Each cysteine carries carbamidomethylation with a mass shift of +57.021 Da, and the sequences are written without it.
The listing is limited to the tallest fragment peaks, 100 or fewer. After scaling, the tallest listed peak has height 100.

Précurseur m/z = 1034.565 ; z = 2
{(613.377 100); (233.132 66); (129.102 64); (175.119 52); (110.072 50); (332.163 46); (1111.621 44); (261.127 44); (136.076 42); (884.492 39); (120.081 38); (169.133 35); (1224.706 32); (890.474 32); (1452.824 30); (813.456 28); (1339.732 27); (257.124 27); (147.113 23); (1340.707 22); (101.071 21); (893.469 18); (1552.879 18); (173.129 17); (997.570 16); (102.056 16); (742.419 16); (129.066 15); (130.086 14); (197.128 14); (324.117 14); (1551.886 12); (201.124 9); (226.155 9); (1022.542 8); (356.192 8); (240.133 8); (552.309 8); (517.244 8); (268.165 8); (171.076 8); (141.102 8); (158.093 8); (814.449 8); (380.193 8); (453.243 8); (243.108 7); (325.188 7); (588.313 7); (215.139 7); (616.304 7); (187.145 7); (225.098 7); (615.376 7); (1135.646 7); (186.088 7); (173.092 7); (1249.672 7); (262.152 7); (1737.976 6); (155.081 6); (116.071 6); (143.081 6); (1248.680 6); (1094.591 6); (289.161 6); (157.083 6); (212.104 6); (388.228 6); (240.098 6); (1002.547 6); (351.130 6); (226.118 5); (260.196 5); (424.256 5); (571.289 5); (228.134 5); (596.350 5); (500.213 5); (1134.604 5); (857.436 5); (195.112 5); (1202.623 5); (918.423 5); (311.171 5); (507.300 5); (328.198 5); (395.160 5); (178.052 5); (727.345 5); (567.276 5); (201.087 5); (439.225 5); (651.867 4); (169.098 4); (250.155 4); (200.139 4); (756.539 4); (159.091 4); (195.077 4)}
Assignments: immonium Q (101.071), immonium E (102.056), int. AG (129.066), int. AA (143.081), y1-NH3 (158.093), int. AE-CO (173.092), y1 (175.119), int. GQ (186.088), b2-CH4SO (197.128), int. QV-CO (200.139), int. AE (201.087), int. PK (226.155), int. QV (228.134), a2 (233.132), int. AGQ (257.124), b2 (261.127), b3-CH4SO (268.165), y2 (289.161), b4-CH4SO (325.188), b3 (332.163), int. AGQV (356.192), y3 (388.228), b5-CH4SO (453.243), b5-NH3 (500.213), b5 (517.244), y5-NH3 (596.350), y5 (613.377), y6 (742.419), y7 (813.456), y8 (884.492), y9 (997.570), y10-NH3 (1094.591), y10 (1111.621), y11 (1224.706), y12 (1339.732), y13 (1452.824), y14 (1551.886), y14 isotope (1552.879)
Candidate sequences:
1. M[+15.9949]IAGQVLDINLAAEPKVNR, 0.99
Elemental formula: C89H154N26O28S; Protein's organism: Homo sapiens; Precursor neutral mass: 2067.115 Da

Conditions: The sample under study is from Homo sapiens. Sample details: material: peripheral blood mononuclear cells; treatment: inflammatory stimulation plus dexamethasone; extract: nuclear proteins; method: Q Exactive LC-MS/MS. Proteolytic enzyme: trypsin. Fragmentation technique: HCD.